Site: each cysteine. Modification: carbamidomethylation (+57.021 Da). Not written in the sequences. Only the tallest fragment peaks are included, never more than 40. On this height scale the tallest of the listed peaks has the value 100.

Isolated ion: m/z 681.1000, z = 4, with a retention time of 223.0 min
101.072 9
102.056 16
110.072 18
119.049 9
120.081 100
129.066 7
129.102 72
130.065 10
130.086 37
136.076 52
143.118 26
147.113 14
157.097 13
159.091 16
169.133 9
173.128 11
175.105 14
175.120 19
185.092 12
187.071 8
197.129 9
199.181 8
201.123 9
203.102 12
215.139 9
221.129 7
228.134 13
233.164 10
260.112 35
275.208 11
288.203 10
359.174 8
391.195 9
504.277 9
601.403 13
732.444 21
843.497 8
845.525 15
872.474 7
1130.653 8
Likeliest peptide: TTEQDLKEYFSTFGEVLMVQVKK selected as M+1
Conf.: likely, 70%
Also possible: TTEQ(+0.98)DLKEYFSTFGEVLMVQVKK - unlikely, 20%
A deamidated peptide is hard to tell from a heavier isotope of the unmodified one.
Protein: TAR DNA-binding protein 43 (TARDBP, Q13148)
Measured neutral mass: 2720.371 Da (M+1 peak)
Peaks accounted for (first sequence):
101.072 9 imm. Q
102.056 16 imm. E
110.072 18 ?
119.049 9 ?
120.081 100 imm. F
129.066 7 ?
129.102 72 y1-H2O
130.065 10 ?
130.086 37 y1-NH3
136.076 52 imm. Y
143.118 26 ?
147.113 14 y1
157.097 13 ?
159.091 16 ?
169.133 9 ?
173.128 11 ?
175.105 14 a2
175.120 19 ?
185.092 12 b2-H2O
187.071 8 int(GE)
197.129 9 ?
199.181 8 ?
201.123 9 ?
203.102 12 b2
215.139 9 ?
221.129 7 ?
228.134 13 int(VQ)
233.164 10 ?
260.112 35 ?
275.208 11 y2
288.203 10 ?
359.174 8 int(MVQ)
391.195 9 ?
504.277 9 ?
601.403 13 y5
732.444 21 y6
843.497 8 ?
845.525 15 y7
872.474 7 ?
1130.653 8 y10

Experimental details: Organism of origin: Homo sapiens. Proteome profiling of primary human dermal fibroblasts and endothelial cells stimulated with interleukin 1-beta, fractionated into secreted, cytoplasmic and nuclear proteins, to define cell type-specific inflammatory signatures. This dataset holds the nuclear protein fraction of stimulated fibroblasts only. The sample: material: fibroblast cells; treatment: interleukin 1-beta; extract: nuclear protein fraction; method: data-dependent LC-MS/MS, Q Exactive, label-free. Cleavage enzyme: trypsin. These are HCD spectra.